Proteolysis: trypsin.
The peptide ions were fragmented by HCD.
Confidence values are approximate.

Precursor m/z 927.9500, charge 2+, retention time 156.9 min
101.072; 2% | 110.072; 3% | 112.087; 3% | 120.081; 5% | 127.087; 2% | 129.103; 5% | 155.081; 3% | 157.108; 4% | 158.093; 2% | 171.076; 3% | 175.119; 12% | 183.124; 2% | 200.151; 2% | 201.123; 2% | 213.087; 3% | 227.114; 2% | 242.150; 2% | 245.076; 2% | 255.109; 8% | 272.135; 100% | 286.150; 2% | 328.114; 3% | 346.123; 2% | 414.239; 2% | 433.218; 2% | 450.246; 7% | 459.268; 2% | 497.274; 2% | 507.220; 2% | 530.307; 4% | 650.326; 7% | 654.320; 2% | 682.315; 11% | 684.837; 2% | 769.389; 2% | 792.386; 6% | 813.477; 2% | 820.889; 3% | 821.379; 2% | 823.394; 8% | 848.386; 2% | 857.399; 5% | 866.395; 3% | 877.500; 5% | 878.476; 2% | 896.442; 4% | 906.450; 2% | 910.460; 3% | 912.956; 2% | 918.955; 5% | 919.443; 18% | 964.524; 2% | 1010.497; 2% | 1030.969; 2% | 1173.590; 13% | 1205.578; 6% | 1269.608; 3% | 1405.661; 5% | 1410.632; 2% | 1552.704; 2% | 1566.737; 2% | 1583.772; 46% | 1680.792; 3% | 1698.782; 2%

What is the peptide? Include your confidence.
- RDPPSEPSPLEAEFQR (high)

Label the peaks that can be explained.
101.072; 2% Imm-Q | 110.072; 3% unknown | 112.087; 3% Imm-R-NH3 | 120.081; 5% Imm-F | 127.087; 2% unknown | 129.103; 5% unknown | 155.081; 3% unknown | 157.108; 4% y1-H2O | 158.093; 2% y1-NH3 | 171.076; 3% unknown | 175.119; 12% y1 | 183.124; 2% unknown | 200.151; 2% unknown | 201.123; 2% unknown | 213.087; 3% internal-DP | 227.114; 2% unknown | 242.150; 2% unknown | 245.076; 2% unknown | 255.109; 8% b2-NH3 | 272.135; 100% b2 | 286.150; 2% y2-NH3 | 328.114; 3% unknown | 346.123; 2% unknown | 414.239; 2% unknown | 433.218; 2% y3-NH3 | 450.246; 7% y3 | 459.268; 2% unknown | 497.274; 2% unknown | 507.220; 2% unknown | 530.307; 4% unknown | 650.326; 7% y5 | 654.320; 2% a6 | 682.315; 11% b6 | 684.837; 2% unknown | 769.389; 2% unknown | 792.386; 6% y14++ | 813.477; 2% unknown | 820.889; 3% unknown | 821.379; 2% unknown | 823.394; 8% unknown | 848.386; 2% b8-H2O | 857.399; 5% unknown | 866.395; 3% b8 | 877.500; 5% unknown | 878.476; 2% unknown | 896.442; 4% unknown | 906.450; 2% unknown | 910.460; 3% unknown | 912.956; 2% unknown | 918.955; 5% p-H2O++ | 919.443; 18% p-NH3++ | 964.524; 2% unknown | 1010.497; 2% unknown | 1030.969; 2% unknown | 1173.590; 13% y10 | 1205.578; 6% b11 | 1269.608; 3% unknown | 1405.661; 5% b13 | 1410.632; 2% unknown | 1552.704; 2% unknown | 1566.737; 2% y14-NH3 | 1583.772; 46% y14 | 1680.792; 3% b15 | 1698.782; 2% y15

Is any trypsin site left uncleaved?
n = 1; after R1.

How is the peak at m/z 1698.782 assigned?
Peak at m/z 1698.782, assigned y15: the last 15 residues (DPPSEPSPLEAEFQR), charge 1+.

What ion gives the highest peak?
m/z 272.135 is due to b2, that is, the first 2 residues (RD), charge 1+.

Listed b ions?
b2, b6, b8, b11, b13 and b15.